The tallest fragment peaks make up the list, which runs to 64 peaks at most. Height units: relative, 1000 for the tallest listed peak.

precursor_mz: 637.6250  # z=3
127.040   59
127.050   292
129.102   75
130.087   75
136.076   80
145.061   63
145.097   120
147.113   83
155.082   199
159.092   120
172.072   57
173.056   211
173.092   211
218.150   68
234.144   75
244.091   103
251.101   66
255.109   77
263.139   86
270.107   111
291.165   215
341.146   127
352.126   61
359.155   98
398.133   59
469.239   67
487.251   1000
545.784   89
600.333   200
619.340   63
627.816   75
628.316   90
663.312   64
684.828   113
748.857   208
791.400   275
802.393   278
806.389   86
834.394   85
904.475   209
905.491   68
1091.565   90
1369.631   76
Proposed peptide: GDAGNGADYWISRQEGSK
Probability: 0.99
Other candidates: none close
PTMs: none; Calculated mass: 1909.8555 Da; Precursor mass error: -1.2 ppm; Matched intensity: 36%; Bonds covered: 10 of 17; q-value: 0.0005; Source protein: N-acetylglucosaminylphosphatidylinositol deacetylase (AFUA_8G00630, Q4WB08); Measured neutral mass: 1909.853 Da; Order taken from the database: G1-D2, G4-N5, G6-A7, D8-Y9, S12-E15
Fragment ions: 791.400 -> y7+, 291.165 -> y3+, 173.056 -> b2+, 904.475 -> y8+, 748.857 -> y13++, 159.092 -> imm(W), 684.828 -> y11++, 244.091 -> b3+, 545.784 -> y9++, 834.394 -> y15++, 147.113 -> y1+, 136.076 -> imm(Y), 234.144 -> y2+, 130.087 -> y1-NH3+, 129.102 -> y1-H2O+, 145.061 -> a2+, 398.133 -> b5-NH3+

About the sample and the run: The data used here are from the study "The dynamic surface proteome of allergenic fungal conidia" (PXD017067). The sample: material: resting conidia. Proteolysis was carried out with trypsin. The data come from Q Exactive.